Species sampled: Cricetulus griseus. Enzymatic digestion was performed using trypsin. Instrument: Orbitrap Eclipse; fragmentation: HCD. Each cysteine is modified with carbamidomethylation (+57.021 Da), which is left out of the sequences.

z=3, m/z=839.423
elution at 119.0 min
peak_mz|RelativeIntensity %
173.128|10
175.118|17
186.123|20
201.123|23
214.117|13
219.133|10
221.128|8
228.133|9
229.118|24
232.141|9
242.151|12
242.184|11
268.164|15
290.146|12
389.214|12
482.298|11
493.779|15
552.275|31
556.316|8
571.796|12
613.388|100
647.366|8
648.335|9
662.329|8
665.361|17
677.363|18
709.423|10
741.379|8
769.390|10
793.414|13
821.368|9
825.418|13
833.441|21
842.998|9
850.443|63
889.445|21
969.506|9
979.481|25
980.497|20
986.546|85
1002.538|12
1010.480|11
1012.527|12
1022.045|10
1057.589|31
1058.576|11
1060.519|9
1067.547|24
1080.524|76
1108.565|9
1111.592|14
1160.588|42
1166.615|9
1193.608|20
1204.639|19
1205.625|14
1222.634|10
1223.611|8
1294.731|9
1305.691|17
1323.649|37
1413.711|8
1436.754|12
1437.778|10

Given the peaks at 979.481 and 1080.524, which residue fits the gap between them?
The residue matching the gap of 101.043 is threonine (T), residue mass 101.048.

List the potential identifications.
DITHPIPDLTGYITEGQIYVDR
Assignment confidence: confident

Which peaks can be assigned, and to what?
175.118: y1
201.123: a2
229.118: b2
242.151: internal-QI
290.146: y2
389.214: y3
552.275: y4
571.796: b11-H2O^2
648.335: y5-NH3
662.329: b12^2
665.361: y5
677.363: b6
769.390: b14^2
793.414: y6
850.443: y7
889.445: b8
979.481: y8
1002.538: b9
1080.524: y9
1160.588: b11
1193.608: y10
1323.649: b12
1413.711: y12
1436.754: b13